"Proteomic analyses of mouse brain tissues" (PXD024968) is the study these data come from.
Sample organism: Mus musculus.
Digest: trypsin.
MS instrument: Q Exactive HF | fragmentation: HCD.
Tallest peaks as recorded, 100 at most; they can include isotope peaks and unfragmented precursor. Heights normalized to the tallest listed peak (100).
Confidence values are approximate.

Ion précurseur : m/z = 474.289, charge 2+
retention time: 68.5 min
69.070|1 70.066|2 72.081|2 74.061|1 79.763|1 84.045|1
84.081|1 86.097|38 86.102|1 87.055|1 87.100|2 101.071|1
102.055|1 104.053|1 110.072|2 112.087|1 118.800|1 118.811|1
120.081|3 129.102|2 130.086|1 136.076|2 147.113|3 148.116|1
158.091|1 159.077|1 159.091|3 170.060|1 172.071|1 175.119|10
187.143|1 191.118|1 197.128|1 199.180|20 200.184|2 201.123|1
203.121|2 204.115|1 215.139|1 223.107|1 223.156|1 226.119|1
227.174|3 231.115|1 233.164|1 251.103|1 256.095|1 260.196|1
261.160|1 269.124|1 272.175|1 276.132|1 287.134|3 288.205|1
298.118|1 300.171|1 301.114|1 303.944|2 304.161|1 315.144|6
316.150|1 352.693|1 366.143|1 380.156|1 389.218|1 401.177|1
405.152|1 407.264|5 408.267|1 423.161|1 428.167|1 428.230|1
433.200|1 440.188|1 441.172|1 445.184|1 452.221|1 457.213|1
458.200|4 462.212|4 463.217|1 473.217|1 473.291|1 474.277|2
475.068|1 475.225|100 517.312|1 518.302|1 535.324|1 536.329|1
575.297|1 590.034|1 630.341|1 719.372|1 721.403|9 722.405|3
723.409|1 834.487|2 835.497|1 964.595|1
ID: IIWQFIK [0.99]
Molecular formula: C49H74N10O9 | Calculated monoisotopic mass: 946.5640 Da | Cleavages seen: 6 of 6
Marked peaks:
147.113  y1
260.196  y2
407.264  y3
535.324  y4
721.403  y5
834.487  y6
227.174  b2
129.102  y1-H2O
130.086  y1-NH3
517.312  y4-H2O
518.302  y4-NH3
352.693  y5-NH3++
199.180  a2
233.164  int(FI-CO)
261.160  int(FI)
272.175  int(IW-CO)
276.132  int(QF)
300.171  int(IW)
315.144  int(WQ)
389.218  int(QFI)
428.230  int(IWQ)
462.212  int(WQF)
575.297  int(IWQF)
84.045  Q-NH3 immonium
84.081  K-NH3 immonium
86.097  L/I immonium
101.071  Q immonium
120.081  F immonium
159.091  W immonium
87.100  L/I immonium 13C
148.116  y1 13C
200.184  a2 13C
316.150  int(WQ) 13C
408.267  y3 13C
463.217  int(WQF) 13C
536.329  y4 13C
722.405  y5 13C
723.409  y5 13C2
835.497  y6 13C